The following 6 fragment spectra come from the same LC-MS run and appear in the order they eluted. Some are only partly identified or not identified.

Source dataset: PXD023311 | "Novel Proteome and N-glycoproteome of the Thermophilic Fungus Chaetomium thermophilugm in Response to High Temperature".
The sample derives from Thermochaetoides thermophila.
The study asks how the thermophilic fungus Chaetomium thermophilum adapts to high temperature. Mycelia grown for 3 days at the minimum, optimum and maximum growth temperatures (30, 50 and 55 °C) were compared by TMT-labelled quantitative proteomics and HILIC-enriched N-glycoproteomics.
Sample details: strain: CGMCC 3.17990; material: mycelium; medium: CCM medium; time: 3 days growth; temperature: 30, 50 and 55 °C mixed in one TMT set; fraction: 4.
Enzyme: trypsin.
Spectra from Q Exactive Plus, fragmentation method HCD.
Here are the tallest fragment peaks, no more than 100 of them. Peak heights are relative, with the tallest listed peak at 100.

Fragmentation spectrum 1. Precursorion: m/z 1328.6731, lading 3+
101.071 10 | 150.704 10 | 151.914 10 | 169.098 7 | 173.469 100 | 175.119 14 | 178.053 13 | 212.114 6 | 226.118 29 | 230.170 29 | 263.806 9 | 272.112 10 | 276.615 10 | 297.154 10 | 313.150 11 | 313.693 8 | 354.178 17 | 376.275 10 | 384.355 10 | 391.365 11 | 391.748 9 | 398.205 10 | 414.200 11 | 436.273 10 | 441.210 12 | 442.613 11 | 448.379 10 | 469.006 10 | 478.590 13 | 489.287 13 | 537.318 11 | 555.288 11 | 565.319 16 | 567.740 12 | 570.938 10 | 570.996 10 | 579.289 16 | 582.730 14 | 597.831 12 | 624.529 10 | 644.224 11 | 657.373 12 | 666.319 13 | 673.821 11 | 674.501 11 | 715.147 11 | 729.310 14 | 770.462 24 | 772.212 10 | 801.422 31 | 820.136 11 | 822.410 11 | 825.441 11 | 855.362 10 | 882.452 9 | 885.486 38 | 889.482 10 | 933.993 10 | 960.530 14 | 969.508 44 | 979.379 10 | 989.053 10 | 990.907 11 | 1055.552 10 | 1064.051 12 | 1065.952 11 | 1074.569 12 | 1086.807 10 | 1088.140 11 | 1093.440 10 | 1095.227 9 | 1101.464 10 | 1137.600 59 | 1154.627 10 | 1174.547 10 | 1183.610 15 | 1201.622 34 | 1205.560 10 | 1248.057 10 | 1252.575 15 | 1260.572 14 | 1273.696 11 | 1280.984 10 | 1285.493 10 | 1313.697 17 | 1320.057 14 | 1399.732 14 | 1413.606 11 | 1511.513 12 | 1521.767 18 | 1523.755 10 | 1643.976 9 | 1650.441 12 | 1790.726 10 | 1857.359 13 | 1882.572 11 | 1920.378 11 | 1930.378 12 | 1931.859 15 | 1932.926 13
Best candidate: [TMT6plex]-TSAPAIDSTQPTPQPSQQPAQTPESAPAPAPTQSVNR with an M+1 precursor (fairly high)
Bond coverage: 11 of 36
Observed mass: 3982.997 Da (M+1 peak)
Fragment matches: 175.119 -> y1, 801.422 -> y7, 969.508 -> y9, 1137.600 -> y11, 1521.767 -> y15, 489.287 -> b3, 657.373 -> b5, 770.462 -> b6, 885.486 -> b7, 1201.622 -> b10, 1399.732 -> b12, 1055.552 -> b9-H2O, 1183.610 -> b10-H2O, 297.154 -> int(QPA), 313.150 -> int(QPS), 354.178 -> int(QQP), 398.205 -> int(PAQT), 414.200 -> int(STQP), 441.210 -> int(QPSQ), 666.319 -> int(PQPSQQ), 101.071 -> Imm-Q, 230.170 -> whole tag

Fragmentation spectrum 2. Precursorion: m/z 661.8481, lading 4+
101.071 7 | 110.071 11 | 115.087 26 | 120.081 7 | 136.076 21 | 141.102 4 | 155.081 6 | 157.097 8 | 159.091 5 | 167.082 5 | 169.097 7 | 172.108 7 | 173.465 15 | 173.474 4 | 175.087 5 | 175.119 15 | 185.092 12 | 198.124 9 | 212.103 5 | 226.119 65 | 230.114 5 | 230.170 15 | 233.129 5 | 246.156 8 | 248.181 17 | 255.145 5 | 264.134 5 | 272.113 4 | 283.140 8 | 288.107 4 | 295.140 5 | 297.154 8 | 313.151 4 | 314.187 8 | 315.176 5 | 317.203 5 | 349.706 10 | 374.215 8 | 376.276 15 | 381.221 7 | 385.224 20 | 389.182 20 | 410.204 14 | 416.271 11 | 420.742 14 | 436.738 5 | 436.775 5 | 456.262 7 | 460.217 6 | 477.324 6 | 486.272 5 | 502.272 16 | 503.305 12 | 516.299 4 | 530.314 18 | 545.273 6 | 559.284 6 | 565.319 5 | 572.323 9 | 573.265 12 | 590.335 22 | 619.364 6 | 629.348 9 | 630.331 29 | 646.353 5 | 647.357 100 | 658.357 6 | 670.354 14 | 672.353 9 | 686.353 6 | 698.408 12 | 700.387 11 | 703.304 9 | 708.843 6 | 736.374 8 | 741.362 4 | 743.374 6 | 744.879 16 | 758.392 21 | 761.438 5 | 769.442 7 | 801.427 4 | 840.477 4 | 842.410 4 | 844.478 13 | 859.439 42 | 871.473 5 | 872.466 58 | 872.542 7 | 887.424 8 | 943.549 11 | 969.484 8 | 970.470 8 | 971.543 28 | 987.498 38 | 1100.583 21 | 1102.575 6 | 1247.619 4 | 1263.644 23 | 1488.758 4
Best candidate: [TMT6plex]-SVSSGPQVPSPQYLQTQQQQAR with an M+1 precursor (high)
Bond coverage: 18 of 21
Observed mass: 2643.363 Da (M+1 peak)
Fragment matches: 175.119 -> y1, 246.156 -> y2, 374.215 -> y3, 502.272 -> y4, 630.331 -> y5, 758.392 -> y6, 859.439 -> y7, 987.498 -> y8, 1100.583 -> y9, 1263.644 -> y10, 1488.758 -> y12, 744.879 -> y12^2+, 317.203 -> b1, 416.271 -> b2, 503.305 -> b3, 590.335 -> b4, 647.357 -> b5, 872.466 -> b7, 971.543 -> b8, 741.362 -> y6-NH3, 842.410 -> y7-NH3, 969.484 -> y8-H2O, 970.470 -> y8-NH3, 736.374 -> y12-NH3^2+, 572.323 -> b4-H2O, 629.348 -> b5-H2O, 619.364 -> a5, 844.478 -> a7, 155.081 -> int(GP), 157.097 -> int(PS-CO), 167.082 -> int(PS-H2O), 185.092 -> int(PS), 198.124 -> int(PQ-CO), 212.103 -> int(QT-H2O), 226.119 -> int(PQ), 230.114 -> int(QT), 283.140 -> int(GPQ), 295.140 -> int(SPQ-H2O), 313.151 -> int(SPQ), 389.182 -> int(PQY), 410.204 -> int(PSPQ), 573.265 -> int(PSPQY), 686.353 -> int(PSPQYL), 101.071 -> Imm-Q, 136.076 -> Imm-Y, 230.170 -> whole tag

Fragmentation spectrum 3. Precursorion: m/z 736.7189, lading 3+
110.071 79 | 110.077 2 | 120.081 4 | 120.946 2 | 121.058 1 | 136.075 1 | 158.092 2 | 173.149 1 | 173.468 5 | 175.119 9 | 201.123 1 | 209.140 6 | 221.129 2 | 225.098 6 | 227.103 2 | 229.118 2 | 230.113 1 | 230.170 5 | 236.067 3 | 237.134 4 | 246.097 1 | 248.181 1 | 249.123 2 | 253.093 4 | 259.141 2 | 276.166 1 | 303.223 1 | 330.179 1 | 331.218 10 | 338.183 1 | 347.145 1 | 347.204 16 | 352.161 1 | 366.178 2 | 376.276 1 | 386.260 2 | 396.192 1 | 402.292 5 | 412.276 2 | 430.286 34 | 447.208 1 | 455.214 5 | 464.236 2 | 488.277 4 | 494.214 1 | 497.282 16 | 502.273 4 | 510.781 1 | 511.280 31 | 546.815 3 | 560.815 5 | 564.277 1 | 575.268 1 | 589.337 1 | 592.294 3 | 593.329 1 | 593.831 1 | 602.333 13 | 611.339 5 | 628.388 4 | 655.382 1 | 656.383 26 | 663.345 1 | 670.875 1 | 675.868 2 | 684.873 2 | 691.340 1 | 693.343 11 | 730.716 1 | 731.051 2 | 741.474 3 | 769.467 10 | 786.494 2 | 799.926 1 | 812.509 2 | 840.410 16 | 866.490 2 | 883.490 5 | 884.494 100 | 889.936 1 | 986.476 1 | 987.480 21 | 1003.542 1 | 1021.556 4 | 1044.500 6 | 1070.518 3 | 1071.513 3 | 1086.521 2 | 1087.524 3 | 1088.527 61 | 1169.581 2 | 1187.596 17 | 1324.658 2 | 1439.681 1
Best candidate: [TMT6plex]-TVPELDHVTFFTQN[Deamidated]ATR with an M+2 precursor (fairly high)
Bond coverage: 14 of 16
Observed mass: 2207.135 Da (M+2 peak)
Fragment matches: 175.119 -> y1, 276.166 -> y2, 347.204 -> y3, 691.340 -> y6, 1086.521 -> y9, 840.410 -> y14^2+, 331.218 -> b1, 430.286 -> b2, 656.383 -> b4, 769.467 -> b5, 884.494 -> b6, 1021.556 -> b7, 511.280 -> b7^2+, 560.815 -> b8^2+, 611.339 -> b9^2+, 684.873 -> b10^2+, 158.092 -> y1-NH3, 259.141 -> y2-NH3, 330.179 -> y3-NH3, 412.276 -> b2-H2O, 866.490 -> b6-H2O, 1003.542 -> b7-H2O, 502.273 -> b7-H2O^2+, 602.333 -> b9-H2O^2+, 675.868 -> b10-H2O^2+, 799.926 -> b12-H2O^2+, 303.223 -> a1, 402.292 -> a2, 628.388 -> a4, 741.474 -> a5, 201.123 -> int(VT), 209.140 -> int(HV-CO), 221.129 -> int(TF-CO), 225.098 -> int(DH-CO), 227.103 -> int(PE), 229.118 -> int(LD), 230.113 -> int(TQ), 237.134 -> int(HV), 249.123 -> int(TF), 253.093 -> int(DH), 338.183 -> int(HVT), 352.161 -> int(DHV), 366.178 -> int(LDH), 396.192 -> int(TFF), 455.214 -> int(PELD), 110.071 -> Imm-H, 120.081 -> Imm-F, 230.170 -> whole tag, 1087.524 -> y9 13C, 1088.527 -> y9 13C2

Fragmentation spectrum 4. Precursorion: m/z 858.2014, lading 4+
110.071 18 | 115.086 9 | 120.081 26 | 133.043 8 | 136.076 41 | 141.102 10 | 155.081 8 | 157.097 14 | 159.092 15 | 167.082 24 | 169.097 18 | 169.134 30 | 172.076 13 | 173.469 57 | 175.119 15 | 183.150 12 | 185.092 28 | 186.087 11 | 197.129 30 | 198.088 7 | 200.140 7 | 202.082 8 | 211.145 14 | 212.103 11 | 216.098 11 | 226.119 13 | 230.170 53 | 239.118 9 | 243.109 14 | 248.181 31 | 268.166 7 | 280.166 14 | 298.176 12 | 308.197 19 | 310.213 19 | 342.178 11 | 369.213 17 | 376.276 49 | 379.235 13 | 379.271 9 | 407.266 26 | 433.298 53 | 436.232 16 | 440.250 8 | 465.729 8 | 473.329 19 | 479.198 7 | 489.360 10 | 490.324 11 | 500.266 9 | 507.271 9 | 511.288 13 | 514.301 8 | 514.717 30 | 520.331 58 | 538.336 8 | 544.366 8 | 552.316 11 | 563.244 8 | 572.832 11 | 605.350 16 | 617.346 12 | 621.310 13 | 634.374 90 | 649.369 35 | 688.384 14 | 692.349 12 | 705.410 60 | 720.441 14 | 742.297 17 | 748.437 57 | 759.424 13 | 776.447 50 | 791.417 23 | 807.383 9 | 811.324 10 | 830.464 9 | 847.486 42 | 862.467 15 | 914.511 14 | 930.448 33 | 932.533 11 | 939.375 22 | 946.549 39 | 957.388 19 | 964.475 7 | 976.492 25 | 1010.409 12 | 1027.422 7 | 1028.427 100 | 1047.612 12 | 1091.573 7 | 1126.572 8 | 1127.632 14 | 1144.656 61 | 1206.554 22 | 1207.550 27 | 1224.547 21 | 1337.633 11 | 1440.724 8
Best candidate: [TMT6plex]-SNS[Phospho]GSSQAPVLSNPPLVGGQVPSIAAANSGK[TMT6plex] (low) or [TMT6plex]-S[Phospho]NSGSSQAPVLSNPPLVGGQVPSIAAANSGK[TMT6plex] (very low) or [TMT6plex]-SNSGS[Phospho]SQAPVLSNPPLVGGQVPSIAAANSGK[TMT6plex] (very low)
The peaks do not settle the modification site.
Observed mass: 3428.776 Da
Fragment matches (first sequence): 376.276 -> y1, 433.298 -> y2, 520.331 -> y3, 634.374 -> y4, 705.410 -> y5, 776.447 -> y6, 847.486 -> y7, 1047.612 -> y9, 1144.656 -> y10, 572.832 -> y10^2+, 946.549 -> y18^2+, 742.297 -> b5, 957.388 -> b7, 1028.427 -> b8, 1224.547 -> b10, 1337.633 -> b11, 617.346 -> y4-NH3, 688.384 -> y5-NH3, 759.424 -> y6-NH3, 830.464 -> y7-NH3, 1127.632 -> y10-NH3, 500.266 -> b3-H3PO4, 811.324 -> b6-H2O, 939.375 -> b7-H2O, 930.448 -> b8-H3PO4, 1010.409 -> b8-H2O, 1126.572 -> b10-H3PO4, 1440.724 -> b13-H3PO4, 141.102 -> int(AP-CO), 157.097 -> int(VG), 167.082 -> int(PS-H2O), 169.097 -> int(AP), 169.134 -> int(PV-CO), 183.150 -> int(PL-CO), 185.092 -> int(PS), 186.087 -> int(GQ), 197.129 -> int(PV), 198.088 -> int(SQ-H2O), 202.082 -> int(SN), 211.145 -> int(PL), 212.103 -> int(NP), 216.098 -> int(SQ), 243.109 -> int(GGQ), 268.166 -> int(APV), 280.166 -> int(PSI-H2O), 298.176 -> int(PSI), 308.197 -> int(PPL), 310.213 -> int(PVL), 342.178 -> int(VGGQ), 369.213 -> int(PSIA), 407.266 -> int(PPLV), 440.250 -> int(PSIAA), 511.288 -> int(PVLSN), 552.316 -> int(PLVGGQ), 230.170 -> whole tag

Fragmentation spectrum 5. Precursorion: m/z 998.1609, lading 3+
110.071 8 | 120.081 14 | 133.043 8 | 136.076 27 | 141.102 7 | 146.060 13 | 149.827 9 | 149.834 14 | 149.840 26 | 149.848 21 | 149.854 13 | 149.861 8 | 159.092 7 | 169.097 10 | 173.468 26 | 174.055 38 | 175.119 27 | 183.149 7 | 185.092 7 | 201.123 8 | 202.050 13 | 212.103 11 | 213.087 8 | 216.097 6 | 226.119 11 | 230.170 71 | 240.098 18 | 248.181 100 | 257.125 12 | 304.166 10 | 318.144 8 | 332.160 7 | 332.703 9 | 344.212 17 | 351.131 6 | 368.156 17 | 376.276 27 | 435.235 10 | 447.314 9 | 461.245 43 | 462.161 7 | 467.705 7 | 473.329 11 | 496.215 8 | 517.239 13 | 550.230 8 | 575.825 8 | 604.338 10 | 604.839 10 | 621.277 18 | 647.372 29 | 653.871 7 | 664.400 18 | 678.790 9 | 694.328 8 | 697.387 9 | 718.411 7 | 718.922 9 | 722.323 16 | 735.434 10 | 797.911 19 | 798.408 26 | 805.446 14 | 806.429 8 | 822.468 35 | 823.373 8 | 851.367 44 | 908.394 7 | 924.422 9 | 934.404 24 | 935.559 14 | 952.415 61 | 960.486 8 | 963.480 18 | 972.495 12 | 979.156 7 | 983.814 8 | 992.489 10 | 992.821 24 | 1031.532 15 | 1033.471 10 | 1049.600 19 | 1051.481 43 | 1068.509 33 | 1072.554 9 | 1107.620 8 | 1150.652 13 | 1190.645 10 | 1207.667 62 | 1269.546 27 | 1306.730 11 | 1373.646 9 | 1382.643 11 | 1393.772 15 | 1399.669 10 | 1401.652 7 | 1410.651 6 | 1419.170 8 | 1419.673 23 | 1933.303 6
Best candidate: no reliable match
Observed mass: 2991.461 Da

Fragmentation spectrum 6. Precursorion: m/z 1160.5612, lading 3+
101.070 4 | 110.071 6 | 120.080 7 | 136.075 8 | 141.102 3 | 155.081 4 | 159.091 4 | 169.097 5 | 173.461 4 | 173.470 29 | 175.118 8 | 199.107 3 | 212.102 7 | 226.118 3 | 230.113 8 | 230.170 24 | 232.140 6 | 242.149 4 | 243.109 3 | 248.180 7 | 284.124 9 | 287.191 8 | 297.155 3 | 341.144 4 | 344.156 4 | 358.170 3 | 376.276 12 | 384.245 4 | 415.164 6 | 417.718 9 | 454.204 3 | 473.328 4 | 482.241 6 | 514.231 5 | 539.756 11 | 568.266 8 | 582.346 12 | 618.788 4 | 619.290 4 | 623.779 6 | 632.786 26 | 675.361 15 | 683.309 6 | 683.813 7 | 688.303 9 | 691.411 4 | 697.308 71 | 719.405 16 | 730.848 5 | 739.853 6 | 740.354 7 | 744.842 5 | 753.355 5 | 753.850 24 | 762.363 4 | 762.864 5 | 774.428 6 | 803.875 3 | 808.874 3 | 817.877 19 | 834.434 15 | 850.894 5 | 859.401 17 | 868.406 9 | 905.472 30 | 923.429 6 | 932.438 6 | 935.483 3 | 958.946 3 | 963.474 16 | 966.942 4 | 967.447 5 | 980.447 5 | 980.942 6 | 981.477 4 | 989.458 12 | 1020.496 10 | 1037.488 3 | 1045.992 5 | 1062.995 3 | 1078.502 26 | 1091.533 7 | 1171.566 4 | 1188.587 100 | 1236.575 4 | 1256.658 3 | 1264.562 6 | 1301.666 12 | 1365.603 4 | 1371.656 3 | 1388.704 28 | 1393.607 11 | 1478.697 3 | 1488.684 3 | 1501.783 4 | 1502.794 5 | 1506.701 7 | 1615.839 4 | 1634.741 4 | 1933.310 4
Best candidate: [TMT6plex]-GPPTHDEN[Deamidated]GEEIQTQNISIPADMVGC[Carbamidomethyl]IIGR with an M+1 precursor (fairly high)
Bond coverage: 25 of 29
Observed mass: 3478.662 Da (M+1 peak)
Fragment matches: 175.118 -> y1, 232.140 -> y2, 675.361 -> y6, 774.428 -> y7, 905.472 -> y8, 1020.496 -> y9, 1091.533 -> y10, 1188.587 -> y11, 1301.666 -> y12, 1388.704 -> y13, 1501.783 -> y14, 1615.839 -> y15, 287.191 -> b1, 384.245 -> b2, 582.346 -> b4, 719.405 -> b5, 834.434 -> b6, 417.718 -> b6^2+, 963.474 -> b7, 482.241 -> b7^2+, 1078.502 -> b8, 539.756 -> b8^2+, 568.266 -> b9^2+, 1264.562 -> b10, 632.786 -> b10^2+, 1393.607 -> b11, 697.308 -> b11^2+, 1506.701 -> b12, 753.850 -> b12^2+, 1634.741 -> b13, 817.877 -> b13^2+, 868.406 -> b14^2+, 932.438 -> b15^2+, 989.458 -> b16^2+, 1045.992 -> b17^2+, 1171.566 -> y11-NH3, 623.779 -> b10-H2O^2+, 688.303 -> b11-H2O^2+, 1488.684 -> b12-H2O, 744.842 -> b12-H2O^2+, 808.874 -> b13-H2O^2+, 859.401 -> b14-H2O^2+, 923.429 -> b15-H2O^2+, 980.447 -> b16-H2O^2+, 980.942 -> b16-NH3^2+, 1037.488 -> b17-NH3^2+, 691.411 -> a5, 935.483 -> a7, 1236.575 -> a10, 1478.697 -> a12, 141.102 -> int(PA-CO), 169.097 -> int(PA), 199.107 -> int(PT), 212.102 -> int(QT-H2O), 230.113 -> int(QT), 242.149 -> int(IQ), 243.109 -> int(QN), 284.124 -> int(PAD), 344.156 -> int(TQN), 358.170 -> int(QTQ), 415.164 -> int(PADM), 514.231 -> int(PADMV), 101.070 -> Imm-Q, 110.071 -> Imm-H, 230.170 -> whole tag, 1502.794 -> y14 13C